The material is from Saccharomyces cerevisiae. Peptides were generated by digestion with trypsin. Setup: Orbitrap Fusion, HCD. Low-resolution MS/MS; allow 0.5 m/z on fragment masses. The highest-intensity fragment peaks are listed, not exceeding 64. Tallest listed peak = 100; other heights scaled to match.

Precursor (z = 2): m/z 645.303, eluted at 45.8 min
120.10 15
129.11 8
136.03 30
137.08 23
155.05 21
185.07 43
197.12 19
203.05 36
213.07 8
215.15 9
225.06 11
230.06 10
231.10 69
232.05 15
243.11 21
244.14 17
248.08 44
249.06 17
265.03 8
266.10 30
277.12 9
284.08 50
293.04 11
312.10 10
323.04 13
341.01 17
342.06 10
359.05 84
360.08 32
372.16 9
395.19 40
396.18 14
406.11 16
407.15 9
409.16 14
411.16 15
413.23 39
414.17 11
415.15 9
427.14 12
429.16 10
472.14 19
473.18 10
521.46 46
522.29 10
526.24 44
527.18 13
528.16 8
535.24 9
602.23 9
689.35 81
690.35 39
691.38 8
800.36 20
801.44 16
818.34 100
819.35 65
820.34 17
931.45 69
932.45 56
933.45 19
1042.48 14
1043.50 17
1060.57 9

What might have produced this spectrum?
DDQLEYLEEK[+8.0142] (99%)

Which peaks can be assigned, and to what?
y6 at 818.34, b3 at 359.05, y5 at 689.35, y7 at 931.45, b2 at 231.10, y6 iso1 at 819.35, y2 at 284.08, y4 at 526.24, y3-H2O at 395.19, y5 iso1 at 690.35, y3 at 413.23, a2 at 203.05, imm(Y) at 136.03, y2-H2O at 266.10, y1 at 155.05, y6-H2O at 800.36, b4 at 472.14, b3-H2O at 341.01, y3-H2O iso1 at 396.18, y8-NH3 at 1042.48, y4 iso1 at 527.18, y3 iso1 at 414.17, b2-H2O at 213.07